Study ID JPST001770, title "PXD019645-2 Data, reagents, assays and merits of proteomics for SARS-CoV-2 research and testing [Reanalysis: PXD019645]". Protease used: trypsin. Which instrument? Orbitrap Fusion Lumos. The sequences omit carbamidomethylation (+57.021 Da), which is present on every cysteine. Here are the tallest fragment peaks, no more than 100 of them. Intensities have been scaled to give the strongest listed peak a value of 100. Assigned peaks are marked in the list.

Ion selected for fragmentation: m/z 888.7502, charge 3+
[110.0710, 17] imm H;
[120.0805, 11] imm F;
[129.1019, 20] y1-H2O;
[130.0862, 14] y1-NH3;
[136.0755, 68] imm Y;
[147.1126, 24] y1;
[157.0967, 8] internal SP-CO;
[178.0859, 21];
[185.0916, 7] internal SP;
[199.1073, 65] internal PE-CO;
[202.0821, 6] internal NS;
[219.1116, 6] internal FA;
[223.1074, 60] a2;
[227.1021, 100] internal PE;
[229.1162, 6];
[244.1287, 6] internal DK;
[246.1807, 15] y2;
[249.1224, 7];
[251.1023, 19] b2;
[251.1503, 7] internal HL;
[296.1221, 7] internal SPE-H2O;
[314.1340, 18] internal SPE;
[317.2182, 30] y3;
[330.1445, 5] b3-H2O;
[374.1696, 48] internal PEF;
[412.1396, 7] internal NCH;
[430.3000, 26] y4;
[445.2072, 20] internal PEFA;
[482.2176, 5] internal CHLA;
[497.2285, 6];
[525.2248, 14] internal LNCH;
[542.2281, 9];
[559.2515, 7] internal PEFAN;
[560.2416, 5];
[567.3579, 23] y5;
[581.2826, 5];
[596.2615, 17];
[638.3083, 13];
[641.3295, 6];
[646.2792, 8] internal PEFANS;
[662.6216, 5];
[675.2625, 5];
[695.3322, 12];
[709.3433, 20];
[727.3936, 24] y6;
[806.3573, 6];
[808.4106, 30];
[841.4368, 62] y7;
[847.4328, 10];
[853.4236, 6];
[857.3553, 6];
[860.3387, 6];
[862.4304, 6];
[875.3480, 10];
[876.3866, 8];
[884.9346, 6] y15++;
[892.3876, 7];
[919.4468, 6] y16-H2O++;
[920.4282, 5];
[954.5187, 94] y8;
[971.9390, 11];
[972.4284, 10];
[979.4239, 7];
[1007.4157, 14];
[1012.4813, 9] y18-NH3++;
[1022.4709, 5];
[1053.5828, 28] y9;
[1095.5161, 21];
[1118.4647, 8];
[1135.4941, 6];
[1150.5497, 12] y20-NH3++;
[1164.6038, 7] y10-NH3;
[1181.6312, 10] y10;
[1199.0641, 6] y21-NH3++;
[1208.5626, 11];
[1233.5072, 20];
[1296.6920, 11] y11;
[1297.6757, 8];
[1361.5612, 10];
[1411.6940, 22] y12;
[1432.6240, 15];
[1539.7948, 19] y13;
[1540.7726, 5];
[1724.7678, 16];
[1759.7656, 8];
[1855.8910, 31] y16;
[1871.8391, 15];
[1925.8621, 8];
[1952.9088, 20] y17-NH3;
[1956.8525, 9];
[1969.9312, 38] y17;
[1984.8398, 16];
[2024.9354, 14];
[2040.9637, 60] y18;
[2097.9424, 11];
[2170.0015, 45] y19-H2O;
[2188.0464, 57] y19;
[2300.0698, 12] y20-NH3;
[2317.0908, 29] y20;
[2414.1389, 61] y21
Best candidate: YSPEFANSNDKDDQVLNCHLAVK (prob. 0.99)
Precursor mass error: +0.1 ppm; Cleavages seen: 20 of 22; Neutral mass: 2663.229 Da